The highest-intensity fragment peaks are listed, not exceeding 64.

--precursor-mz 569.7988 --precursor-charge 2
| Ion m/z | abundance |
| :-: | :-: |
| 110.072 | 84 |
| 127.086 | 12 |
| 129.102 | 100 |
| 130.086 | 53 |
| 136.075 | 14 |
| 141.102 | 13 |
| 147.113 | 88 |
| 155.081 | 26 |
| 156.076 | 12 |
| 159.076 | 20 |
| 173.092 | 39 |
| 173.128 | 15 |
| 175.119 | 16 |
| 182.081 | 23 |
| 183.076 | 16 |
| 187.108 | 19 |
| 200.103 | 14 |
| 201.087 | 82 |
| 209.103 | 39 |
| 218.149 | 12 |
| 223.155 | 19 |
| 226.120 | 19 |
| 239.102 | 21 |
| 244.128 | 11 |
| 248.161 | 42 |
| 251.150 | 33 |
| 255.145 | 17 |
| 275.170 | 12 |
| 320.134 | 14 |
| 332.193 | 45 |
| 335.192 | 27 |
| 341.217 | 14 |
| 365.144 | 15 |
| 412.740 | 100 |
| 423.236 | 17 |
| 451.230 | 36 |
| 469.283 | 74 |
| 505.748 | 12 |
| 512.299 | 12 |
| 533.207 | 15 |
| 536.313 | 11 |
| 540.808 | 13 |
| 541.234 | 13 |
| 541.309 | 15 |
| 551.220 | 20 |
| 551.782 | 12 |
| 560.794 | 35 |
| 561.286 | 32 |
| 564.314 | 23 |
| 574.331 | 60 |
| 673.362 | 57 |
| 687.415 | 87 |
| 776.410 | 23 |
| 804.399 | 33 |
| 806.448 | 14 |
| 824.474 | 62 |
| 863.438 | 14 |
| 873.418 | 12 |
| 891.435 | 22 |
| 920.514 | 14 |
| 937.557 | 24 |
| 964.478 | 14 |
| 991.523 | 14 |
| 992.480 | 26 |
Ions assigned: y1 +K = 147.113, y2 +T = 248.161, y3 +S = 335.192, b6 = 673.362, b7 +M = 804.399, b8 +S = 891.435, b9 +T = 992.480, y1-18 = 129.102, y1-17 = 130.086, y9-18 = 964.478, b8-18 = 873.418, a7 = 776.410, a8 = 863.438, prec-18^2+ = 560.794, prec-17^2+ = 561.286
Candidate: RTLSSQMSTK (fairly high, 90%)
Modified residues: none
Molecular formula: C45H83N15O17S
Share of listed intensity explained: 30%
Cleavages seen: 4 of 9
Protein: non-chaperonin molecular chaperone ATPase (A0A0F7SXV6)
Observed mass: 1137.583 Da

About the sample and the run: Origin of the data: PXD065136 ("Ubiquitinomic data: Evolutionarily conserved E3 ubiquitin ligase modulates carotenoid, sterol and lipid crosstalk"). This one is from Phaffia rhodozyma. Sample details: strain: CBS 6938; material: cells; time: 12 h culture; extract: K-ε-GG ubiquitin remnant peptide enrichment. The digesting enzyme was trypsin. Instrument: Q Exactive HF-X; fragmentation: HCD.